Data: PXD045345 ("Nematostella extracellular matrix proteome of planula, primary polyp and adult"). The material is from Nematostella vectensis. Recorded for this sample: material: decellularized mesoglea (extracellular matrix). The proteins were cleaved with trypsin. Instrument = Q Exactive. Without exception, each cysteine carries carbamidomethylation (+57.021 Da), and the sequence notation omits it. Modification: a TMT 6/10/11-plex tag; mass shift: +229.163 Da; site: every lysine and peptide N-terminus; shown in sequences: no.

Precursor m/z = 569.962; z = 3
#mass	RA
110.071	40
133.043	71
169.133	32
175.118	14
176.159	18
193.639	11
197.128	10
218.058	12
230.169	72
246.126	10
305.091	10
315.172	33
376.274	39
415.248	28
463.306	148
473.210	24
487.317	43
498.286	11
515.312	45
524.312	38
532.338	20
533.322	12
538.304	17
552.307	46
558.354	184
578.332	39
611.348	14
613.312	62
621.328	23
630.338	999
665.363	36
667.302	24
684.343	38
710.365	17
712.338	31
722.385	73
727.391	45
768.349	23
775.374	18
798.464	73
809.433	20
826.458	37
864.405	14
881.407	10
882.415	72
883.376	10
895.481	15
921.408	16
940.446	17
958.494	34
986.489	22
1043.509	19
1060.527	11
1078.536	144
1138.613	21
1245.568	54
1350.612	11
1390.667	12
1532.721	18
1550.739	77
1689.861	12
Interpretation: REDPVCGSDSK
Estimated confidence: 0.99
Other possibilities: none in contention
Intensity explained: 72%; Backbone bonds with an ion: 10 of 10; From protein: Kazal-like domain-containing protein (NEMVEDRAFT_v1g107508, A7S7B8)
Fragment assignments:
133.043,imm C(cam)
169.133,int PV-CO
193.639,b1++
197.128,int PV
218.058,int CG
230.169,cleaved tag
305.091,int CGS
376.274,y1+
463.306,y2+
487.317,a2+
498.286,b2-NH3+
515.312,b2+
578.332,y3+
613.312,b3-NH3+
630.338,b3+
665.363,y4+
710.365,b4-NH3+
722.385,y5+
727.391,b4+
798.464,a5+
809.433,b5-NH3+
826.458,b5+
864.405,y6-H2O+
882.415,y6+
958.494,a6+
986.489,b6+
1043.509,b7+
1060.527,y8-H2O+
1078.536,y8+
1245.568,b9+